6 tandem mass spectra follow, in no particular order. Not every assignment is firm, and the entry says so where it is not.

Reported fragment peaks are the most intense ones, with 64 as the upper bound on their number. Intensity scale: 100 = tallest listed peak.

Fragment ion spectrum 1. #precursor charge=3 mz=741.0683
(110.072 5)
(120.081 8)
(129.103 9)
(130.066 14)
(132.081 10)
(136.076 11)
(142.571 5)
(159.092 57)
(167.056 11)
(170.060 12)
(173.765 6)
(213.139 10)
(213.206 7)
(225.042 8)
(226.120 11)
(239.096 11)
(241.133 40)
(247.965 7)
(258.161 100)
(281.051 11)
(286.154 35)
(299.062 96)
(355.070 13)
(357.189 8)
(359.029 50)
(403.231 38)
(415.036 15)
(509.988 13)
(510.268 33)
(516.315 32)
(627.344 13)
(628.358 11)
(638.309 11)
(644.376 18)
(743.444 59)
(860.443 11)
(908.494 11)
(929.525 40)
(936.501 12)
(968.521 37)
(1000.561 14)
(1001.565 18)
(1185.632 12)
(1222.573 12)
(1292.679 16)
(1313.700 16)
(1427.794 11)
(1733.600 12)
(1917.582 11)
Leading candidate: WVSATHLLQGQAWVQLGAQK
ID confidence: 90%
Modifications: none | Bond coverage: 9 of 19
Matched peaks: 403.231: y(4)+, 516.315: y(5)+, 644.376: y(6)+, 743.444: y(7)+, 929.525: y(8)+, 1000.561: y(9)+, 1185.632: y(11)+, 1313.700: y(12)+, 968.521: y(18)++, 286.154: b(2)+, 908.494: b(8)+, 1292.679: b(12)+, 129.103: y(1)-H2O+, 627.344: y(6)-NH3+, 510.268: b(9)-NH3++, 258.161: a(2)+, 110.072: H immonium, 159.092: W immonium

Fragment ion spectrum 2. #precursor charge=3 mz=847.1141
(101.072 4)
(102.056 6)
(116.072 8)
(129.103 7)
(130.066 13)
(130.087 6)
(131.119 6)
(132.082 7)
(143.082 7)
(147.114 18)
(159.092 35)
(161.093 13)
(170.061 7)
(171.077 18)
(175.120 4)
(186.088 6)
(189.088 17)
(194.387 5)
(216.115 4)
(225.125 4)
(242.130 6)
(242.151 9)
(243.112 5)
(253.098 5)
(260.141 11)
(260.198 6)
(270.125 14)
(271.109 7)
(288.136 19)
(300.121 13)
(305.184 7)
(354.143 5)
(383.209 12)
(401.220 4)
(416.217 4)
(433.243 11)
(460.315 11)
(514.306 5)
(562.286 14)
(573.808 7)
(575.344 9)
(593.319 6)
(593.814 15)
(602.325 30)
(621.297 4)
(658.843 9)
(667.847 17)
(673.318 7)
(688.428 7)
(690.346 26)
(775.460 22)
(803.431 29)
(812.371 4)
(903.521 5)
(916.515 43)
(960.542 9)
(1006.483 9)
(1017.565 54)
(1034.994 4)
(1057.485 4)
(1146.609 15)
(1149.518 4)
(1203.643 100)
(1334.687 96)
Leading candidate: [+42.0106]-FIKVYPGTEKSTEGGQSLDSLIK
ID confidence: 85%
Could also be: other (15%)
Modifications: acetylation on the N-terminus | Bond coverage: 11 of 22
Matched peaks: 147.114: y(1)+, 260.198: y(2)+, 460.315: y(4)+, 575.344: y(5)+, 688.428: y(6)+, 775.460: y(7)+, 903.521: y(8)+, 960.542: y(9)+, 1017.565: y(10)+, 1146.609: y(11)+, 573.808: y(11)++, 1334.687: y(13)+, 667.847: y(13)++, 129.103: y(1)-H2O+, 130.087: y(1)-NH3+, 658.843: y(13)-H2O++, 243.112: internal GGQ, 416.217: internal GTEK, 101.072: Q immonium, 102.056: E immonium

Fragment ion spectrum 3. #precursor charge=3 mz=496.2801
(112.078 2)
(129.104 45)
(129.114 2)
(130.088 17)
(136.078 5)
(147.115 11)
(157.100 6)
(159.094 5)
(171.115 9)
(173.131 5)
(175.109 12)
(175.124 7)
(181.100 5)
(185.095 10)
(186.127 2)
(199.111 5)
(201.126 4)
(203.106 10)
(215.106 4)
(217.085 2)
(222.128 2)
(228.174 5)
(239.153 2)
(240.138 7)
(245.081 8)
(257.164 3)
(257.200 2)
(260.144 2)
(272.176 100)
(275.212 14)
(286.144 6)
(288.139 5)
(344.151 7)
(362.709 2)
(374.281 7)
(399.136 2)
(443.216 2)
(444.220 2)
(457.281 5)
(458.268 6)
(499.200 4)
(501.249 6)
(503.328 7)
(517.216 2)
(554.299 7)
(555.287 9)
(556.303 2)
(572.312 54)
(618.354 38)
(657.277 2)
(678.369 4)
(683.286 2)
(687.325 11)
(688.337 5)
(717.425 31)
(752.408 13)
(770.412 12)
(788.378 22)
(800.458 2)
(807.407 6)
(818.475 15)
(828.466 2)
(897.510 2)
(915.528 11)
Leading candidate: KQSLDPTVDEVKK
ID confidence: 99%
Modifications: none | Bond coverage: 10 of 12
Matched peaks: 147.115: y(1)+, 275.212: y(2)+, 374.281: y(3)+, 503.328: y(4)+, 618.354: y(5)+, 717.425: y(6)+, 818.475: y(7)+, 915.528: y(8)+, 458.268: y(8)++, 257.164: b(2)+, 457.281: b(4)+, 572.312: b(5)+, 770.412: b(7)+, 129.104: y(1)-H2O+, 130.088: y(1)-NH3+, 257.200: y(2)-H2O+, 800.458: y(7)-H2O+, 897.510: y(8)-H2O+, 239.153: b(2)-H2O+, 240.138: b(2)-NH3+, 554.299: b(5)-H2O+, 555.287: b(5)-NH3+, 752.408: b(7)-H2O+, 171.115: internal PT-CO, 173.131: internal SL-CO, 181.100: internal PT-H2O, 199.111: internal PT, 201.126: internal SL, 215.106: internal VD, 217.085: internal DE-CO, 228.174: internal VK, 245.081: internal DE, 344.151: internal VDE

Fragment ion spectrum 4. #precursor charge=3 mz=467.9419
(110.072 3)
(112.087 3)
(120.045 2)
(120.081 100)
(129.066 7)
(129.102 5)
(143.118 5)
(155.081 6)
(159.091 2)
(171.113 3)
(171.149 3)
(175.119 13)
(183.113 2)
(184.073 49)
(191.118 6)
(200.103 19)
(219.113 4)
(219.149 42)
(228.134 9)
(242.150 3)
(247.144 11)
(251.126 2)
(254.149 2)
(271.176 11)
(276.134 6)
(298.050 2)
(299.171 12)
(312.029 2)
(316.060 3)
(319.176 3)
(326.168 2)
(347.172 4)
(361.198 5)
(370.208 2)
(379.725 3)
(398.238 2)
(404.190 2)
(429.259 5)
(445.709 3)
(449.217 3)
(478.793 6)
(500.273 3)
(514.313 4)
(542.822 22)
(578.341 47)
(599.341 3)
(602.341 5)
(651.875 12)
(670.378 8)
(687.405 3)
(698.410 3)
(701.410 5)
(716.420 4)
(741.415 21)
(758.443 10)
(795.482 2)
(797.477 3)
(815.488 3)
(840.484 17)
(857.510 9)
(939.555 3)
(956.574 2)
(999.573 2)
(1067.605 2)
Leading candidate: VFAGAVVAAVRWR
ID confidence: 99%
Modifications: none | Bond coverage: 10 of 12
Matched peaks: 175.119: y(1)+, 361.198: y(2)+, 687.405: y(5)+, 758.443: y(6)+, 379.725: y(6)++, 857.510: y(7)+, 429.259: y(7)++, 956.574: y(8)+, 478.793: y(8)++, 514.313: y(9)++, 542.822: y(10)++, 578.341: y(11)++, 651.875: y(12)++, 247.144: b(2)+, 500.273: y(3)-NH3+, 599.341: y(4)-NH3+, 670.378: y(5)-NH3+, 741.415: y(6)-NH3+, 840.484: y(7)-NH3+, 939.555: y(8)-NH3+, 1067.605: y(10)-NH3+, 219.149: a(2)+, 701.410: precursor++, 129.066: internal AG, 143.118: internal AV-CO, 171.113: internal AV, 191.118: internal FA-CO, 200.103: internal AGA, 219.113: internal FA, 228.134: internal GAV, 242.150: internal VAA, 276.134: internal FAG, 299.171: internal AGAV, 347.172: internal FAGA, 112.087: R-NH3 immonium, 120.081: F immonium, 159.091: W immonium

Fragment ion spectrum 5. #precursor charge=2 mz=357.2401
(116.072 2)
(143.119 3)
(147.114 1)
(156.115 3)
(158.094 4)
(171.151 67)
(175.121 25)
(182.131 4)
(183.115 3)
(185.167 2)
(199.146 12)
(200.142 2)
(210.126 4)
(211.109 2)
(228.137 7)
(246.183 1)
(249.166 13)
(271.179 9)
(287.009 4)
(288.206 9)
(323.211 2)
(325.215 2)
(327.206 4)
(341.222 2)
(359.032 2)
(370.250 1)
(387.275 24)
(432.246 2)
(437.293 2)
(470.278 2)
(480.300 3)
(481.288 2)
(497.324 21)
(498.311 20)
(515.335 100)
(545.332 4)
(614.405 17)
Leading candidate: VVQVIR
ID confidence: 75%
Could also be: VVQVLR (20%)
Leucine and isoleucine cannot be told apart here.
Matched peaks, taking the likeliest candidate: 175.121: y(1)+, 288.206: y(2)+, 387.275: y(3)+, 515.335: y(4)+, 614.405: y(5)+, 199.146: b(2)+, 327.206: b(3)+, 158.094: y(1)-NH3+, 271.179: y(2)-NH3+, 370.250: y(3)-NH3+, 497.324: y(4)-H2O+, 498.311: y(4)-NH3+, 171.151: a(2)+, 200.142: internal VQ-CO, 228.137: internal VQ, 341.222: internal QVI

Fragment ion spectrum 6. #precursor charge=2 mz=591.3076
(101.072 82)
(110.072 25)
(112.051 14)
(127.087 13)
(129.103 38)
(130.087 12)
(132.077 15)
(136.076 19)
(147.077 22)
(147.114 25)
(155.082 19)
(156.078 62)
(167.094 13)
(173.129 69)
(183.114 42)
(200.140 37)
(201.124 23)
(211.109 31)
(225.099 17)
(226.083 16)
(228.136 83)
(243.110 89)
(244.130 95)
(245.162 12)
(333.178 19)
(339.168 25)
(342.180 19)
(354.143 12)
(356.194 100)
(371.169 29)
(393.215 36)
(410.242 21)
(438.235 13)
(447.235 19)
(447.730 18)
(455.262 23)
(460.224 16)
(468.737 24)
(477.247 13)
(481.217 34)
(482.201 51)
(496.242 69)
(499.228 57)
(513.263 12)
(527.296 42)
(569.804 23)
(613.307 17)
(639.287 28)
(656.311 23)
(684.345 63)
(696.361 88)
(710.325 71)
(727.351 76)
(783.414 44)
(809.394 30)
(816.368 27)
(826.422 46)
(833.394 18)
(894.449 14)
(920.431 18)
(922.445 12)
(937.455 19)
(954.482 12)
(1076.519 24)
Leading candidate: LNQVAR[+0.9840]QQSH
ID confidence: 99%
Modifications: citrullination on R6 | Bond coverage: 8 of 9
Matched peaks: 156.078: y(1)+, 243.110: y(2)+, 371.169: y(3)+, 499.228: y(4)+, 656.311: y(5)+, 727.351: y(6)+, 826.422: y(7)+, 954.482: y(8)+, 228.136: b(2)+, 356.194: b(3)+, 455.262: b(4)+, 225.099: y(2)-H2O+, 354.143: y(3)-NH3+, 481.217: y(4)-H2O+, 482.201: y(4)-NH3+, 639.287: y(5)-NH3+, 710.325: y(6)-NH3+, 809.394: y(7)-NH3+, 937.455: y(8)-NH3+, 468.737: y(8)-H2O++, 211.109: b(2)-NH3+, 339.168: b(3)-NH3+, 438.235: b(4)-NH3+, 200.140: a(2)+, 342.180: internal NQV, 101.072: Q immonium, 110.072: H immonium

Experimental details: organism=Homo sapiens. The technique used to fragment the peptides was HCD.